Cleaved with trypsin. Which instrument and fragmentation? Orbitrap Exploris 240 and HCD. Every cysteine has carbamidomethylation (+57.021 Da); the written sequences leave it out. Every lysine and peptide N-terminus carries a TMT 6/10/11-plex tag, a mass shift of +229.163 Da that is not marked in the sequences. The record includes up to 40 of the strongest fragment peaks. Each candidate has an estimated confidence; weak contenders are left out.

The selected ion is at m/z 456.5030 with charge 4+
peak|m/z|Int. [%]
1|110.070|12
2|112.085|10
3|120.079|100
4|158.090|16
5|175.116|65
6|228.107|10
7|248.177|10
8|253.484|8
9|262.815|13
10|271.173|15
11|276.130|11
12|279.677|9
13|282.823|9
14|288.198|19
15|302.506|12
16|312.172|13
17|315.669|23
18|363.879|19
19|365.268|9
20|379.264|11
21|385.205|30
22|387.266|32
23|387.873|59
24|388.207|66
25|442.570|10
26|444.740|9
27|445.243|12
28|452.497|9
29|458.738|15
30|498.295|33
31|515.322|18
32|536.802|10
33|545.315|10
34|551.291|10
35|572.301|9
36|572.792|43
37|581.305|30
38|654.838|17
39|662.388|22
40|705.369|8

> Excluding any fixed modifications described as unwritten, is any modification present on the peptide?
Nope.

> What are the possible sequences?
REDRFLDFQVLR - 99%

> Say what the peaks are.
120.08 F immonium, 388.21 b7 3+ iso1, 175.12 y1, 387.87 b7 3+, 572.79 b7-NH3 2+, 498.30 y4-NH3, 387.27 y3, 581.31 b7 2+, 385.21 b4-NH3 2+, 315.67 b3 2+, 662.39 y5, 288.20 y2, 515.32 y4, 654.84 b8 2+, 158.09 y1-NH3, 458.74 b5-NH3 2+, 271.17 y2-NH3, 262.82 b4 3+, 276.13 int FQ, 112.09 R-NH3 immonium, 572.30 b7-H2O 2+

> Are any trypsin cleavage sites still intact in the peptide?
2 (after R1 and R4).

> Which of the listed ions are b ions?
b3, b4, b7 and b8.